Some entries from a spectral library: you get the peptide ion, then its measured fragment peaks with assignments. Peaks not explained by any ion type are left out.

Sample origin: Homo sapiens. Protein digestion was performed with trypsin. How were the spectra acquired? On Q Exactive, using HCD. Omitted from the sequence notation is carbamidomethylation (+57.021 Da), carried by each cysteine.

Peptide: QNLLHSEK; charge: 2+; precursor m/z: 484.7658
[110.072, 59] = immonium H
[129.103, 100] = y(1)-18
[130.086, 46] = y(1)-17
[147.113, 76] = y(1)
[225.100, 51] = b(2)-18
[226.081, 22] = b(2)-17
[243.108, 18] = b(2)
[258.148, 22] = y(2)-18
[338.183, 32] = b(3)-18
[339.168, 39] = b(3)-17
[363.189, 75] = y(3)
[451.263, 24] = b(4)-18
[475.758, 91] = precursor-18^2+
[476.254, 94] = precursor-17^2+
[482.234, 23] = y(4)-18
[500.248, 84] = y(4)
[613.336, 48] = y(5)
[726.407, 22] = y(6)
Conf.: 0.99

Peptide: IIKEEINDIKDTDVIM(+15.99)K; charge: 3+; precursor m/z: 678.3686
[129.103, 100] = y(1)-18
[130.087, 14] = y(1)-17
[147.113, 29] = y(1)
[199.181, 74] = a(2)
[227.176, 14] = b(2)
[230.150, 16] = y(2)-64
[242.187, 8] = internal-IK
[294.149, 30] = y(2)
[407.234, 9] = y(3)
[483.251, 9] = y(8)^2+
[506.304, 9] = y(4)
[539.796, 11] = y(9)^2+
[602.978, 11] = y(15)^3+
[603.312, 16] = y(15)^3+ iso1
[672.361, 8] = precursor-18^3+
[722.384, 8] = y(6)
[743.398, 7] = y(13)-64^2+
[773.407, 11] = y(7)-64
[775.401, 7] = y(13)^2+
[807.919, 13] = y(14)-64^2+
[837.405, 17] = y(7)
[839.917, 13] = y(14)^2+
[840.416, 15] = y(14)^2+ iso1
[871.965, 22] = y(15)-64^2+
[901.506, 7] = y(8)-64
[903.966, 24] = y(15)^2+
[955.511, 11] = b(8)
[965.503, 11] = y(8)
Conf.: 0.99

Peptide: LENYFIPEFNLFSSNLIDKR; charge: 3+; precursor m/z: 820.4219
[120.082, 16] = immonium F
[136.076, 85] = immonium Y
[175.120, 14] = y(1)
[199.108, 11] = internal-PE-28
[227.104, 28] = internal-PE
[303.215, 57] = y(2)
[374.172, 15] = internal-PEF
[418.243, 9] = y(3)
[488.215, 16] = internal-PEFN
[601.300, 16] = internal-PEFNL
[727.398, 12] = y(12)^2+
[831.935, 16] = y(14)-17^2+
[840.445, 100] = y(14)^2+
[845.489, 11] = y(7)
[896.987, 19] = y(15)^2+
[932.520, 32] = y(8)
[1079.588, 41] = y(9)
[1192.673, 12] = y(10)
[1306.720, 12] = y(11)
Conf.: 0.90